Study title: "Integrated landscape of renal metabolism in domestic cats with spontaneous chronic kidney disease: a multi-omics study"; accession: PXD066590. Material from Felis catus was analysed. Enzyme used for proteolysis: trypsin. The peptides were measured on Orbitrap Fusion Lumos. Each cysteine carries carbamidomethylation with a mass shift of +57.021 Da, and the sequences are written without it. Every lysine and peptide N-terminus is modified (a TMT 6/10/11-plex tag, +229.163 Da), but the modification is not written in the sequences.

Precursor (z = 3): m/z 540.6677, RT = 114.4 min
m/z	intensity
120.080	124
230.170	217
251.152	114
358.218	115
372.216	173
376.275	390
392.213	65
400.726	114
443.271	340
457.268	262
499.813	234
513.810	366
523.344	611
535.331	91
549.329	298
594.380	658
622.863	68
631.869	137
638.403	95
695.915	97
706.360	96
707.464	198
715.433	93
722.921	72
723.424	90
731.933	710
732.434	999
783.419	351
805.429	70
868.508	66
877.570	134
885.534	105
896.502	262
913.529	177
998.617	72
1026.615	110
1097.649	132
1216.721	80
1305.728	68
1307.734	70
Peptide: DRLEGLLAFK, very strong
Elemental formula: C69[13C]8H128N16[15N]2O19
Error: +0.0 ppm
Bond coverage: 8 of 9
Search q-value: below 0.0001
Protein match: AU RNA binding methylglutaconyl-CoA hydratase (AUH, A0ABI7WX74)
Residues: 320-329
Organism: Felis catus
Measured neutral mass: 1618.981 Da
Residues whose order the peaks leave open: L3-E4
Fragment annotation:
120.080	124	F immonium
230.170	217	tag ion
251.152	114	b2^2
358.218	115	?
372.216	173	b4^2
376.275	390	y1
392.213	65	b5-NH3^2
400.726	114	b5^2
443.271	340	?
457.268	262	b6^2
499.813	234	?
513.810	366	b7^2
523.344	611	y2
535.331	91	?
549.329	298	b8^2
594.380	658	y3
622.863	68	b9^2
631.869	137	?
638.403	95	y9^2
695.915	97	?
706.360	96	?
707.464	198	y4
715.433	93	?
722.921	72	?
723.424	90	?
731.933	710	?
732.434	999	?
783.419	351	b5-NH3
805.429	70	?
868.508	66	?
877.570	134	y6
885.534	105	a6
896.502	262	b6-NH3
913.529	177	b6
998.617	72	a7
1026.615	110	b7
1097.649	132	b8
1216.721	80	?
1305.728	68	?
1307.734	70	?